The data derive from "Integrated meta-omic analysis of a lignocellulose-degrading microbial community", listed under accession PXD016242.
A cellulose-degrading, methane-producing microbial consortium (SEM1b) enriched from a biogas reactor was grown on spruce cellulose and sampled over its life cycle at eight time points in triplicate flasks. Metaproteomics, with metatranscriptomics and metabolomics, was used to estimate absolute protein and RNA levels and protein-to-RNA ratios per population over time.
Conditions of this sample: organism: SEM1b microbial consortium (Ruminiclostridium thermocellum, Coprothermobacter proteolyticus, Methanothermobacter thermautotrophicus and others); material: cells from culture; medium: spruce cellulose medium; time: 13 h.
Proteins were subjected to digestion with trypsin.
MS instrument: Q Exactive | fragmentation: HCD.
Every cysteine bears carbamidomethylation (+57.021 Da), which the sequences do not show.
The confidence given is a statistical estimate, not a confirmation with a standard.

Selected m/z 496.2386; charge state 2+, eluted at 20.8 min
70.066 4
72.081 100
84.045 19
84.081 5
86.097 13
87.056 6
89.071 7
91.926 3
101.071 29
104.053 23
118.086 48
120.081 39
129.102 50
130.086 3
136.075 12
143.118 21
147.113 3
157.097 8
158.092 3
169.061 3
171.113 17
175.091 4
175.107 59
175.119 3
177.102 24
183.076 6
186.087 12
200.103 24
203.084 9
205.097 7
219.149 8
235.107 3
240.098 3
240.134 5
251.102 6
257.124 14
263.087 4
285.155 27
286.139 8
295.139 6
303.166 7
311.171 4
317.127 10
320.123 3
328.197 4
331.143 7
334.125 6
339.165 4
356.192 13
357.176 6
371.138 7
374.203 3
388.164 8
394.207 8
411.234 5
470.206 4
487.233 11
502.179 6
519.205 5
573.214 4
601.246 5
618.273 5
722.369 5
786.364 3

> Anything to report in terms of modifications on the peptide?
No modifications to list.

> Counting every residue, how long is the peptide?
It has 10 residues.

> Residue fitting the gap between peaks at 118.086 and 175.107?
The gap amounts to 57.021; the matching residue is glycine (G) at residue mass 57.021.

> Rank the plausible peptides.
VANAMMAQGV
Conf.: 99%

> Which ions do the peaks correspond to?
118.086 (y1); 175.107 (y2); 303.166 (y3); 374.203 (y4); 171.113 (b2); 285.155 (b3); 356.192 (b4); 487.233 (b5); 618.273 (b6); 157.097 (y2-H2O); 286.139 (y3-NH3); 357.176 (y4-NH3); 339.165 (b4-NH3); 470.206 (b5-NH3); 601.246 (b6-NH3); 143.118 (a2); 328.197 (a4); 158.092 (int AN-CO); 175.091 (int AM-CO); 186.087 (int AN); 200.103 (int AQ); 203.084 (int AM); 257.124 (int ANA); 263.087 (int MM); 317.127 (int NAM); 331.143 (int MAQ); 334.125 (int AMM); 388.164 (int ANAM); 72.081 (immonium V); 84.045 (immonium Q-NH3); 87.056 (immonium N); 101.071 (immonium Q); 104.053 (immonium M)

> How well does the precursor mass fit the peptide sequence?
The calculated value is m/z 496.2386, and the resulting error is 0.0 ppm.

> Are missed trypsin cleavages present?
Zero missed sites.

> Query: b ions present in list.
b2, b3, b4, b5 and b6.